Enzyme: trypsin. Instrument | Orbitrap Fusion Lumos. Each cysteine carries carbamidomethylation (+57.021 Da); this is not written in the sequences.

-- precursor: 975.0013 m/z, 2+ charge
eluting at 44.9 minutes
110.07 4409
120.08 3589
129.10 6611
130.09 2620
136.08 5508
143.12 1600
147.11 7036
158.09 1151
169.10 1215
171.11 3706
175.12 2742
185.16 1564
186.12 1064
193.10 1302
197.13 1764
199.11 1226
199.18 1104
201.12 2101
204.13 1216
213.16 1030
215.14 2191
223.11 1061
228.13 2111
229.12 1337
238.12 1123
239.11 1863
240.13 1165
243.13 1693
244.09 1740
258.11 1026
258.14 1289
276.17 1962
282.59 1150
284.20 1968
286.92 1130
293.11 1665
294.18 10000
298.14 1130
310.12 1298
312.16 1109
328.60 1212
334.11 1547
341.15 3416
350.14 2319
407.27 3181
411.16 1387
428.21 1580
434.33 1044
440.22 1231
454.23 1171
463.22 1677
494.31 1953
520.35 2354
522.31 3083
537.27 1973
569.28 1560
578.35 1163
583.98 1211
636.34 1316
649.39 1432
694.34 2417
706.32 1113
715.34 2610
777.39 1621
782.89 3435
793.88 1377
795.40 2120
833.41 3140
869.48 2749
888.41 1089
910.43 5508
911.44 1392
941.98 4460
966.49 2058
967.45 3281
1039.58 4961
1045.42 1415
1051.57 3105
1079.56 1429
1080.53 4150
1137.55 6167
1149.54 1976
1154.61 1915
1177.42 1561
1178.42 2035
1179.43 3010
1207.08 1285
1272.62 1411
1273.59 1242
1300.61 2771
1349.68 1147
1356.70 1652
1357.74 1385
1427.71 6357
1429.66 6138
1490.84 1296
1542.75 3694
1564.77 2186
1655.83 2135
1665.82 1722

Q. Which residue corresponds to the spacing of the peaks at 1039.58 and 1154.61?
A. Gap: 115.03 | Match: asparagine (N) with deamidation | Residue mass: 115.03

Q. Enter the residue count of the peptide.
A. Its length is 18 residues.

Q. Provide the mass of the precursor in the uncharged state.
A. By the relation M = (m/z − 1.00728) × 2, M is 1947.988 Da.

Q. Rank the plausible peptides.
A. {"VAITHGDTN[+0.9840]GIGYELIFK": "99%"}

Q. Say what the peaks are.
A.
* 147.11 = y1
* 294.18 = y2
* 407.27 = y3
* 520.35 = y4
* 649.39 = y5
* 869.48 = y7
* 1039.58 = y9
* 1154.61 = y10
* 1427.71 = y13
* 1564.77 = y14
* 782.89 = y14++
* 1665.82 = y15
* 833.41 = y15++
* 171.11 = b2
* 284.20 = b3
* 522.31 = b5
* 694.34 = b7
* 795.40 = b8
* 910.43 = b9
* 967.45 = b10
* 1080.53 = b11
* 1137.55 = b12
* 569.28 = b12++
* 1300.61 = b13
* 1429.66 = b14
* 715.34 = b14++
* 1542.75 = b15
* 1655.83 = b16
* 129.10 = y1-H2O
* 130.09 = y1-NH3
* 276.17 = y2-H2O
* 777.39 = b8-H2O
* 706.32 = b14-H2O++
* 143.12 = a2
* 494.31 = a5
* 1272.62 = a13
* 966.49 = prec-NH3++
* 197.13 = internal IT-H2O
* 215.14 = internal IT
* 228.13 = internal GIG
* 239.11 = internal TH
* 243.13 = internal EL
* 293.11 = internal YE
* 310.12 = internal HGD
* 350.14 = internal GYE
* 411.16 = internal THGD
* 463.22 = internal IGYE
* 110.07 = imm. H
* 120.08 = imm. F
* 136.08 = imm. Y

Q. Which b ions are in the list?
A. b2, b3, b5, b7, b8, b9, b10, b11, b12, b13, b14, b15 and b16.

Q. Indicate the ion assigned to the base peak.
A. m/z 294.18 is assigned as y2, that is, the last 2 residues (FK), charge 1+.